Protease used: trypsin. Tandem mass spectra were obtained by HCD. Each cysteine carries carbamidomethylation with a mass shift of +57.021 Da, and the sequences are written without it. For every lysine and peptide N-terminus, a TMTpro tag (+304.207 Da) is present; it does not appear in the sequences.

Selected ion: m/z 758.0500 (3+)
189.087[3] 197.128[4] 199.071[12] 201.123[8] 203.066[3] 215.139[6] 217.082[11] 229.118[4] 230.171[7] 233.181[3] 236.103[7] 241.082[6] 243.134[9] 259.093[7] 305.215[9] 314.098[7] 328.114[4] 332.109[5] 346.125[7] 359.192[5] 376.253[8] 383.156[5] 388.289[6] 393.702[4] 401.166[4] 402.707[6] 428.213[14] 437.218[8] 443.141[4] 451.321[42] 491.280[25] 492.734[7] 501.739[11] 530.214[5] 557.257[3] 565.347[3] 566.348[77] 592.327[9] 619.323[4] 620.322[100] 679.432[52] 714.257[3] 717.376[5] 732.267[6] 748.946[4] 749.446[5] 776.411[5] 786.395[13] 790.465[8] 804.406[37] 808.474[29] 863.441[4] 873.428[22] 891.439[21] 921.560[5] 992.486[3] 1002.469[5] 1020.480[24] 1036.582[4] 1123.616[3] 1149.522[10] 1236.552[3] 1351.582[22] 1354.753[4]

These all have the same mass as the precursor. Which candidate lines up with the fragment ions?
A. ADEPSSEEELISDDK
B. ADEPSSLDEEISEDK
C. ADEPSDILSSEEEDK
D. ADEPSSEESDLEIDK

D; ADEPSSEESDLEIDK.

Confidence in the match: 99%
Peak annotations: y1 at 451.321, y2 at 566.348, y3 at 679.432, y4 at 808.474, y5 at 921.560, y6 at 1036.582, y7 at 1123.616, b1 at 376.253, b2 at 491.280, b3 at 620.322, b4 at 717.376, b5 at 804.406, b6 at 891.439, b7 at 1020.480, b8 at 1149.522, b9 at 1236.552, b10 at 1351.582, y4-H2O at 790.465, b5-H2O at 786.395, b6-H2O at 873.428, b7-H2O at 1002.469, a3 at 592.327, a5 at 776.411, a6 at 863.441, a7 at 992.486, SE-CO internal at 189.087, SE-H2O internal at 199.071, DL-CO internal at 201.123, SD internal at 203.066, LE-CO internal at 215.139, SE internal at 217.082, DL internal at 229.118, EE-H2O internal at 241.082, LE internal at 243.134, EE internal at 259.093, ESD-H2O internal at 314.098, SEE-H2O internal at 328.114, ESD internal at 332.109, SEE internal at 346.125, EPSS internal at 401.166, PSSEE internal at 530.214, cleaved tag at 305.215